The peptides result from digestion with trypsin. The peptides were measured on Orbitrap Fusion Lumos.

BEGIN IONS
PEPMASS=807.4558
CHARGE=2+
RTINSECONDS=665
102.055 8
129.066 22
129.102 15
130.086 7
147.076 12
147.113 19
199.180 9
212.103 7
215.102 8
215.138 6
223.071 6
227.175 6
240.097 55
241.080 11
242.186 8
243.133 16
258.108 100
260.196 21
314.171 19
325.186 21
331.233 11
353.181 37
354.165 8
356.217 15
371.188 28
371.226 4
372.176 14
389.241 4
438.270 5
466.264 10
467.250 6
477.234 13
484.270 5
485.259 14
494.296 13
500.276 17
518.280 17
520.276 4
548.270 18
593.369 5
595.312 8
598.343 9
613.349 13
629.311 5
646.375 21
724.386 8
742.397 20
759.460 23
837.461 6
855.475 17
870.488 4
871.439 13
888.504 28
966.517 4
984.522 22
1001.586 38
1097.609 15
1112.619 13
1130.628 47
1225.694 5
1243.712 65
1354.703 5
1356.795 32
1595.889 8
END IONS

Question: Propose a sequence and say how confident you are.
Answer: EQIIELELKEEIK - confident, 99%

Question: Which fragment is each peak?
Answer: 102.055 -> a1, 129.102 -> y1-H2O, 130.086 -> y1-NH3, 147.113 -> y1, 199.180 -> internal II-CO, 215.138 -> internal IE-CO, 227.175 -> internal II, 240.097 -> b2-H2O, 241.080 -> b2-NH3, 242.186 -> y2-H2O, 243.133 -> internal IE, 258.108 -> b2, 260.196 -> y2, 353.181 -> b3-H2O, 354.165 -> b3-NH3, 356.217 -> internal IIE, 371.188 -> b3, 371.226 -> y3-H2O, 372.176 -> internal ELE, 389.241 -> y3, 466.264 -> b4-H2O, 467.250 -> b4-NH3, 484.270 -> b4, 485.259 -> internal IELE, 518.280 -> y4, 595.312 -> b5-H2O, 646.375 -> y5, 759.460 -> y6, 870.488 -> y7-H2O, 888.504 -> y7, 1001.586 -> y8, 1112.619 -> y9-H2O, 1130.628 -> y9, 1225.694 -> y10-H2O, 1243.712 -> y10, 1354.703 -> b11, 1356.795 -> y11

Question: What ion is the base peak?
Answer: m/z 258.108 represents b2, namely the first 2 residues (EQ), charge 1+.

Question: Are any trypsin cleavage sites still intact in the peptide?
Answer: 1, on the C-terminal side of K9.